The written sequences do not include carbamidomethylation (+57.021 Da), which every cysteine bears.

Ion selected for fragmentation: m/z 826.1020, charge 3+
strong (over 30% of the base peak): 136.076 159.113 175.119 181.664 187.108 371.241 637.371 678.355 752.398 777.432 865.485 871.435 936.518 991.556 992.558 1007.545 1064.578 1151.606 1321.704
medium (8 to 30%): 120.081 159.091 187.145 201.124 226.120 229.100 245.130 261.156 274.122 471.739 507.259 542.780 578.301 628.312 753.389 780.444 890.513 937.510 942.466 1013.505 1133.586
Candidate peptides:
1. AAMLGGDLAAAAAAGLSGAALDTFTLR (99%)
PTMs: none
Theoretical neutral mass: 2475.2792 Da
Error: +2.0 ppm
Matched intensity: 56%
Bond coverage: 13 of 26
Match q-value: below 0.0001
From protein: DNA ligase B (ligB, P9WNV5)
Observed mass: 2475.284 Da
Order not shown by the fragments: A1-M3, L4-A10, G15-L16, T23-L26
Peak assignments:
175.12,y1
637.37,y5
752.40,y6
865.49,y7
936.52,y8
1007.55,y9
1064.58,y10
1151.61,y11
1321.70,y13
274.12,b3
871.44,b10
942.47,b11
1013.51,b12
371.24,y3-18
1133.59,y11-18
201.12,int(LS)
245.13,int(ML)
120.08,F immonium

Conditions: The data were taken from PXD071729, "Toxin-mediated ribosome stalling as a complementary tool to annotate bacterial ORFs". The sample originates from Mycobacterium tuberculosis H37Rv. Digested with trypsin. The peptides were measured on Orbitrap Eclipse.